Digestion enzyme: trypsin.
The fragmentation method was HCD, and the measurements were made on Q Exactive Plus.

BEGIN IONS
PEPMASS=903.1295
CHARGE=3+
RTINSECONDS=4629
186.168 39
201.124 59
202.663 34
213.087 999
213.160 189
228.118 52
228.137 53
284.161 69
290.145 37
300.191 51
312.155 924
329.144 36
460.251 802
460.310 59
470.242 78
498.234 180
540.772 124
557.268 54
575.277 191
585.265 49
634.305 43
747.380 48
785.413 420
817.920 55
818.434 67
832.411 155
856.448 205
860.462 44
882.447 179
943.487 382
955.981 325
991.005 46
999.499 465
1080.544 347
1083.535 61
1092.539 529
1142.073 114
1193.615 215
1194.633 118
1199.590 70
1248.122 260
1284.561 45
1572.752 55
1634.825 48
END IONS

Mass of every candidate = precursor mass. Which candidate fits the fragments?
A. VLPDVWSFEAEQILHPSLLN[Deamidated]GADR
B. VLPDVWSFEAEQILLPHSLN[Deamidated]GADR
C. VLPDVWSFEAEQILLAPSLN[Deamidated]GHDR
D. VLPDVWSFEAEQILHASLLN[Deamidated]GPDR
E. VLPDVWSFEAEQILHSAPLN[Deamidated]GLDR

Answer E: VLPDVWSFEAEQILHSAPLN[Deamidated]GLDR. Matches (b and y ions) = 15 for A, 14 for B, 14 for C, 16 for D and 19 for E.

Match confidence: 0.99
Labelled peaks:
* 213.087 = PD internal
* 312.155 = PDV internal
* 460.251 = y4
* 1092.539 = y19²⁺
* 999.499 = y18²⁺
* 785.413 = y7
* 943.487 = y9
* 1080.544 = y10
* 955.981 = y17²⁺
* 1248.122 = y22²⁺
* 1193.615 = y11
* 856.448 = y8
* 575.277 = y5
* 213.160 = b2
* 498.234 = PDVW internal
* 882.447 = y16²⁺
* 832.411 = y22³⁺
* 540.772 = y10²⁺
* 1142.073 = y20²⁺
* 1199.590 = y21²⁺
* 1083.535 = y19-H2O²⁺
* 817.920 = y15²⁺
* 557.268 = y5-H2O
* 585.265 = PDVWS internal
* 1634.825 = y15
* 290.145 = y2
* 329.144 = AEQ internal